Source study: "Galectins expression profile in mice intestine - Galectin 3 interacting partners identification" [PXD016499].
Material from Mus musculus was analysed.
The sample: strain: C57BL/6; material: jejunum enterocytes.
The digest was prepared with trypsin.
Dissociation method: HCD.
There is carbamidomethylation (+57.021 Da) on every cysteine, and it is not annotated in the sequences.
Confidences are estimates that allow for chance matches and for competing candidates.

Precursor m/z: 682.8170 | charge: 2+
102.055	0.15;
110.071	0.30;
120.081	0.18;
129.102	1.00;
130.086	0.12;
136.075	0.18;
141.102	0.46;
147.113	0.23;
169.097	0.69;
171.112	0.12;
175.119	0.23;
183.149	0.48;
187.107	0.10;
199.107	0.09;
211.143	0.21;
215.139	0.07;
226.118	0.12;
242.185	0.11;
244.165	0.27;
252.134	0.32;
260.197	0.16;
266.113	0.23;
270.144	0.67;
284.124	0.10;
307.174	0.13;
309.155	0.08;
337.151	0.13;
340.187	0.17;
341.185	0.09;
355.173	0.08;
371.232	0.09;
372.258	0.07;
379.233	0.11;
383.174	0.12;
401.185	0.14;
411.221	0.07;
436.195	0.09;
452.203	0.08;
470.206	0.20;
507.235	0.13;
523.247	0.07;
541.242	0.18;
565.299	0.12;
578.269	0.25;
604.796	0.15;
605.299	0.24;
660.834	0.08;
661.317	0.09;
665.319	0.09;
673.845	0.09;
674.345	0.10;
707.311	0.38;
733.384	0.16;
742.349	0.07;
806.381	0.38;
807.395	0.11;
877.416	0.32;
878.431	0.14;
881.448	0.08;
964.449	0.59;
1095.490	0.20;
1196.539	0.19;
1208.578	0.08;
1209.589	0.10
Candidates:
1. [Delta:H(2)C(2)]-AATMSAVEAATCR (85%)
PTMs: an acetaldehyde adduct on the N-terminus
Calculated mass: 1363.6224 Da
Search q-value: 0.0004
From protein: Pyrroline-5-carboxylate reductase 3 (Pycr3, Q9DCC4)
Species: Mus musculus
Neutral mass: 1363.619 Da
Order taken from the database: A1-A2, T11-C12
Labelled peaks: 169.097 b_2 | 270.144 b_3 | 964.449 y_9 | 141.102 a_2 | 707.311 y_6 | 806.381 y_7 | 877.416 y_8 | 252.134 b_3-H2O | 578.269 y_5 | 175.119 y_1 | 470.206 b_5-H2O | 1095.490 y_10 | 1196.539 y_11 | 541.242 b_6-H2O | 102.055 E immonium | 401.185 b_4 | 507.235 y_4 | 171.112 AV internal | 383.174 b_4-H2O | 436.195 y_3